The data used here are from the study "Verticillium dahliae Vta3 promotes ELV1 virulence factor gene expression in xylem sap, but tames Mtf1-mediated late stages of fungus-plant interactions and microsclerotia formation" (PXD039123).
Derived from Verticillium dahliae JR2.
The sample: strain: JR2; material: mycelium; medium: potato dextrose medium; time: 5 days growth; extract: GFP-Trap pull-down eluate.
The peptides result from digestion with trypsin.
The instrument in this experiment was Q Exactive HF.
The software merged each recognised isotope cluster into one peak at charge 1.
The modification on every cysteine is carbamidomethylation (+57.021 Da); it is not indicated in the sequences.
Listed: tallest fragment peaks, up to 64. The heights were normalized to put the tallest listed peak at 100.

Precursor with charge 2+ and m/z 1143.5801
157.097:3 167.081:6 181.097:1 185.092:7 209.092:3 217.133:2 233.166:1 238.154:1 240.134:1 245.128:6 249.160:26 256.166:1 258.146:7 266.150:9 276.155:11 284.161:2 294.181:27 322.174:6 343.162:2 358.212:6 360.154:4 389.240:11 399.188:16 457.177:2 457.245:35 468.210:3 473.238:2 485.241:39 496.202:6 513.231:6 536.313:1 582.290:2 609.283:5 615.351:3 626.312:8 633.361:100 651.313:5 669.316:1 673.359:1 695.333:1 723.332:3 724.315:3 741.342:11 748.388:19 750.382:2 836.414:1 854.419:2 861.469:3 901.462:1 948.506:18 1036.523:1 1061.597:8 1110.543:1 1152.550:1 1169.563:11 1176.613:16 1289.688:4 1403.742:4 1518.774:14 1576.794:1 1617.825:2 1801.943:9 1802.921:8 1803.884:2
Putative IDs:
1. (pyro)-QPLYPSVDNLDLSIDPFLEK (99%)
Mods: cyclisation to pyroglutamate on the N-terminus | Chemical formula: C106H160N22O34 | Calculated monoisotopic mass: 2285.1467 Da | Precursor mass error: -0.5 ppm | Intensity explained: 83% | Backbone bonds with an ion: 17 of 19 | Order not shown by the fragments: Q1-P2, E19-K20
What each peak is:
| m/z | ion |
|---|---|
| 157.097 | int PS-CO |
| 167.081 | int PS-H2O |
| 181.097 | a2 |
| 185.092 | int PS |
| 209.092 | b2 |
| 217.133 | int PF-CO |
| 245.128 | int PF |
| 258.146 | y2-H2O |
| 266.150 | int PSV-H2O |
| 276.155 | y2 |
| 284.161 | int PSV |
| 294.181 | a3 |
| 322.174 | b3 |
| 343.162 | int DNL |
| 358.212 | int PFL |
| 360.154 | int DPF |
| 389.240 | y3 |
| 399.188 | int PSVD |
| 457.245 | a4 |
| 468.210 | b4-NH3 |
| 473.238 | int IDPF |
| 485.241 | b4 |
| 513.231 | int PSVDN |
| 536.313 | y4 |
| 582.290 | b5 |
| 615.351 | y5-H2O |
| 626.312 | int PSVDNL |
| 633.361 | y5 |
| 651.313 | b6-H2O |
| 669.316 | b6 |
| 748.388 | y6 |
| 750.382 | b7-H2O |
| 861.469 | y7 |
| 901.462 | y16++ |
| 948.506 | y8 |
| 1061.597 | y9 |
| 1110.543 | b10 |
| 1176.613 | y10 |
| 1289.688 | y11 |
| 1403.742 | y12 |
| 1518.774 | y13 |
| 1617.825 | y14 |
| 1801.943 | y16 |